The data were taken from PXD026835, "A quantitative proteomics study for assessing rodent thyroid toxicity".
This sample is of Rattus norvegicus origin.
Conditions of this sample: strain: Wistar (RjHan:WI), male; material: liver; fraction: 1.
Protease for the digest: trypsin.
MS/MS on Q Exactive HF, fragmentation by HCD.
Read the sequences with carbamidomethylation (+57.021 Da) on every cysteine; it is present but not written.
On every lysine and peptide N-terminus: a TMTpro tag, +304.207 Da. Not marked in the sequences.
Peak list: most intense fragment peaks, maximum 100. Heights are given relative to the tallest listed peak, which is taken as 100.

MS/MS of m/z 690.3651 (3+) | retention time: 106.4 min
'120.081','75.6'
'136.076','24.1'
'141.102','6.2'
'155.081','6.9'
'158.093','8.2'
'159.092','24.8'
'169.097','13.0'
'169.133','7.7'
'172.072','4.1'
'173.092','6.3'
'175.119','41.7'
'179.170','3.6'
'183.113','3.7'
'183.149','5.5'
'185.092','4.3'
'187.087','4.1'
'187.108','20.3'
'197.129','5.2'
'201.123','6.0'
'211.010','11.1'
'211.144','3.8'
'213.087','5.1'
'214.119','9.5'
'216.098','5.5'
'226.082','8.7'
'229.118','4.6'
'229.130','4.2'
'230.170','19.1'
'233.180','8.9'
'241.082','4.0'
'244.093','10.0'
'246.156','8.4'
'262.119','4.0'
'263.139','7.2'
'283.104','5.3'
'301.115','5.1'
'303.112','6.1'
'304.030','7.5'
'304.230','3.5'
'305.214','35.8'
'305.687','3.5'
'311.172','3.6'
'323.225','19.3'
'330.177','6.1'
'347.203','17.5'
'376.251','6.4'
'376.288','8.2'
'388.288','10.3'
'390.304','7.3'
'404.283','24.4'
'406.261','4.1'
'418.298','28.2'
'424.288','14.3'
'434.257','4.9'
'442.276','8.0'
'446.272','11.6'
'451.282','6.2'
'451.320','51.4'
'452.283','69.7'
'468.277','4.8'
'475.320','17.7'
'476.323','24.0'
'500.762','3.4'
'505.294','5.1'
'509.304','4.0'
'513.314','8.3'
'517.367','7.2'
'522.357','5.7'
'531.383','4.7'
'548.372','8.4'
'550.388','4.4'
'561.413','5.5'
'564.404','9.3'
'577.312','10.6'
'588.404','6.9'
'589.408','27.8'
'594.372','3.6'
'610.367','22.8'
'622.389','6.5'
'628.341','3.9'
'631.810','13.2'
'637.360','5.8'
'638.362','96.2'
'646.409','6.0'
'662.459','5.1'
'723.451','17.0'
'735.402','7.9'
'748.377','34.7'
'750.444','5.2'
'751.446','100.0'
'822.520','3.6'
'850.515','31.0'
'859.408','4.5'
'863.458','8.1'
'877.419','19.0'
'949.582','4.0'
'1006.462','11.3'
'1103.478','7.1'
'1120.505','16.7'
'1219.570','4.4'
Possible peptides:
  FWLVVNEEGNMVTAR (confidence 99%)
Modifications: only the fixed ones | Calculated mass: 2068.0736 Da | Bonds covered: 13 of 14 | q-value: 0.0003 | From protein: RCG20363, isoform CRA_a (Mtarc1, A6JGP5) | Position in protein: 96-110 | Precursor neutral mass: 2068.073 Da | Residues whose order the peaks leave open: G9-N10
Assigned peaks: y1 175.12, y2 246.16, y3 347.20, y4 446.27, y5 577.31, y7 748.38, y8 877.42, y9 1006.46, y10 1120.51, y11 1219.57, b1 452.28, b2 638.36, b3 751.45, b4 850.52, b5 949.58, y1-NH3 158.09, y2-NH3 229.13, y3-NH3 330.18, y8-H2O 859.41, y10-NH3 1103.48, a1 424.29, a2 610.37, a3 723.45, a4 822.52, int TA-H2O 155.08, int GN 172.07, int TA 173.09, int VT-H2O 183.11, int VT 201.12, int VN 214.12, int NE-CO 216.10, int NE-H2O 226.08, int NE 244.09, int EGN-H2O 283.10, int EGN 301.12, int GNM 303.11, immonium F 120.08, immonium W 159.09, intact tag 305.21